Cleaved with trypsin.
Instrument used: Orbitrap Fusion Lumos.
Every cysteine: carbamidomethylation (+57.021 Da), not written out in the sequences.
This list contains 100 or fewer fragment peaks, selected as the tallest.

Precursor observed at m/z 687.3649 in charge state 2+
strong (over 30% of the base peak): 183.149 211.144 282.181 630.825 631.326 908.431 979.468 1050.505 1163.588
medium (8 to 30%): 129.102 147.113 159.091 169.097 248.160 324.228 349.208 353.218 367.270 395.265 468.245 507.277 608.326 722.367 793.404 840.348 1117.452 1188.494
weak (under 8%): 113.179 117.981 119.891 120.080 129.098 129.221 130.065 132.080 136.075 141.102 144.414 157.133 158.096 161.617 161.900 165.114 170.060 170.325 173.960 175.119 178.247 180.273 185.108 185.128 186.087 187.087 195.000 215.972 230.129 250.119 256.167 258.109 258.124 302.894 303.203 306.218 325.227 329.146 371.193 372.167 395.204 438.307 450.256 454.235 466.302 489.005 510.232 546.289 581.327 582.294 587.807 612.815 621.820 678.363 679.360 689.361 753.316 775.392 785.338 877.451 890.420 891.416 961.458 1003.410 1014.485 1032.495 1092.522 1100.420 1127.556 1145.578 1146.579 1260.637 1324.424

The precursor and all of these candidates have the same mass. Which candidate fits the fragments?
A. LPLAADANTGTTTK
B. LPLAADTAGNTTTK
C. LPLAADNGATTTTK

Option A. b and y ions that find a matching peak: 20 for A, 17 for B and 18 for C.

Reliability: 99%
Ions assigned:
ion	m/z
y1-H2O+	129.102
y1+	147.113
int(LA-CO)	157.133
a2+	183.149
int(LA)	185.128
int(AN)	186.087
b2+	211.144
y2+	248.160
int(LAA)	256.167
int(AAD)	258.109
int(PLA)	282.181
b3-H2O+	306.218
b3+	324.228
int(AADA)	329.146
y3+	349.208
int(PLAA)	353.218
a4+	367.270
int(LAAD)	371.193
b4+	395.265
a5+	438.307
y4+	450.256
b5+	466.302
int(PLAAD)	468.245
y5+	507.277
b6+	581.327
y12++	582.294
y6+	608.326
y13-H2O++	621.820
y13++	630.825
y13++ isotope	631.326
precursor-H2O++	678.363
y7+	722.367
y8-H2O+	775.392
y8+	793.404
y9-H2O+	890.420
y9+	908.431
y10-H2O+	961.458
y10+	979.468
y11-H2O+	1032.495
y11+	1050.505
y12-H2O+	1145.578
y12+	1163.588
y13+	1260.637